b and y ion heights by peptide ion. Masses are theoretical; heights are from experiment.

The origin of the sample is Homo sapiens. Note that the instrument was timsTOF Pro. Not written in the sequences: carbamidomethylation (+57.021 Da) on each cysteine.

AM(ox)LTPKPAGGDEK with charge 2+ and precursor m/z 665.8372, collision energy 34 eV
219.080 51 b2
276.155 60 y2
332.164 100 b3
391.182 19 y3
433.212 41 b4
448.204 10 y4
505.225 52 y5
530.264 94 b5
576.262 26 y6
658.359 66 b6
673.315 66 y7
755.412 18 b7
801.410 19 y8
826.449 28 b8
883.471 16 b9
898.463 65 y9
940.492 20 b10
999.511 46 y10
1055.519 6 b11
1112.595 42 y11
1184.562 28 b12

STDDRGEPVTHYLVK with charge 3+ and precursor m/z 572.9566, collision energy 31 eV
246.181 19 y2
330.197 33 y5++
359.265 57 y3
380.721 31 y6++
381.157 14 b7++
419.141 26 b4
429.683 64 b8++
478.782 73 y8++
479.217 12 b9++
522.329 45 y4
529.741 38 b10++
575.242 22 b5
598.271 55 b11++
632.263 17 b6
649.864 22 y11++
659.388 60 y5
679.802 81 b12++
707.378 28 y12++
736.344 20 b13++
760.435 24 y6
761.306 100 b7
764.891 48 y13++
785.878 17 b14++
815.415 47 y14++
858.359 19 b8
859.504 23 y7
956.556 13 y8
957.427 25 b9
1058.475 27 b10
1195.534 15 b11

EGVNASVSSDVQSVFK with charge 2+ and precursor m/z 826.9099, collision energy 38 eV
286.140 31 b3
294.181 58 y2
393.250 72 y3
400.183 39 b4
471.220 88 b5
558.252 74 b6
657.320 31 b7
707.409 100 y6
822.436 42 y7
946.411 42 b10
996.500 15 y9
1095.568 47 y10
1182.600 54 y11
1253.637 53 y12

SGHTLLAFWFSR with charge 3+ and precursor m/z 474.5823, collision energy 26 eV
383.167 47 b4
409.219 48 y3
595.299 100 y4
609.336 21 b6
680.373 46 b7
742.367 29 y5
813.404 38 y6
827.441 44 b8

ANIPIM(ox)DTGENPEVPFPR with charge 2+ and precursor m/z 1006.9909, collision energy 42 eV
186.087 10 b2
272.172 66 y2
299.171 50 b3
419.240 39 y3
509.308 44 b5
516.293 99 y4
615.361 58 y5
656.344 38 b6
771.371 48 b7
841.457 100 y7
872.418 52 b8
955.500 10 y8
1058.482 38 b10
1084.542 22 y9
1141.564 38 y10
1172.525 27 b11
1242.611 34 y11
1497.689 51 b14

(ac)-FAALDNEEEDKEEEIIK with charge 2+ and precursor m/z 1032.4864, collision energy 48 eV
260.197 47 y2
261.123 100 b2
332.160 52 b3
373.281 57 y3
445.245 28 b4
502.324 38 y4
560.271 66 b5
631.366 23 y5
674.314 37 b6
760.409 29 y6
888.504 18 y7
932.400 20 b8
1003.531 41 y8
1061.442 19 b9
1261.616 22 y10
1304.564 9 b11
1433.607 9 b12
1504.701 24 y12

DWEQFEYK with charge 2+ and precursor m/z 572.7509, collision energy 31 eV
302.114 57 b2
310.176 33 y2
431.156 57 b3
439.219 26 y3
586.287 57 y4
714.346 55 y5
835.326 19 b6
843.388 100 y6